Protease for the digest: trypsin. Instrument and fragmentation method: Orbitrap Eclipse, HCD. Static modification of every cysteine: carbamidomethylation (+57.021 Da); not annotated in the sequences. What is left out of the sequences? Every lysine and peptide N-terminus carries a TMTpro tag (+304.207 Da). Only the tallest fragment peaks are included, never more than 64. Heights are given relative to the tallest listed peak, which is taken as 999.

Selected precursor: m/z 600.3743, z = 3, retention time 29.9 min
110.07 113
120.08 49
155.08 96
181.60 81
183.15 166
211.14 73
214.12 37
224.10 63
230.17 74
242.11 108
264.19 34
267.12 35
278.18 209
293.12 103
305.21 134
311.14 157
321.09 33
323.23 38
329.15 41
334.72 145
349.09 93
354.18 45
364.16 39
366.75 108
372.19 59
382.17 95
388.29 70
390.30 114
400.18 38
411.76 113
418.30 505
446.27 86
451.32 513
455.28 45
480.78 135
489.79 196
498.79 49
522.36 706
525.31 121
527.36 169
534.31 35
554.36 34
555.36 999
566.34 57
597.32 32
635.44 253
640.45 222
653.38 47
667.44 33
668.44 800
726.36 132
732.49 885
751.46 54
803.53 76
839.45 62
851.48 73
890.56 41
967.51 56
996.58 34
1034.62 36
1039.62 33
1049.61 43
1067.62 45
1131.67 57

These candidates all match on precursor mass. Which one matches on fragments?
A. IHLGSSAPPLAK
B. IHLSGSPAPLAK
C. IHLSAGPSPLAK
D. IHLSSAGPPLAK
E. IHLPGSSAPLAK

Selected: E, IHLPGSSAPLAK.

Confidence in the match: 99%
Peak identities: [(110.07, "H immonium"), (155.08, "int. PG"), (183.15, "int. LP-CO"), (211.14, "int. LP"), (224.10, "int. PGS-H2O"), (242.11, "int. PGS"), (278.18, "b2++"), (305.21, "tag ion"), (329.15, "int. PGSS"), (334.72, "b3++"), (366.75, "y4++"), (390.30, "a1"), (400.18, "int. PGSSA"), (411.76, "b5++"), (418.30, "b1"), (446.27, "b6-H2O++"), (451.32, "y1"), (455.28, "b6++"), (480.78, "y7-NH3++"), (489.79, "b7-H2O++"), (498.79, "b7++"), (522.36, "y2"), (525.31, "b8-H2O++"), (527.36, "a2"), (534.31, "b8++"), (555.36, "b2"), (566.34, "y9++"), (635.44, "y3"), (640.45, "a3"), (668.44, "b3"), (732.49, "y4"), (803.53, "y5"), (890.56, "y6"), (996.58, "b7"), (1034.62, "y8"), (1039.62, "a8"), (1049.61, "b8-H2O"), (1067.62, "b8"), (1131.67, "y9")]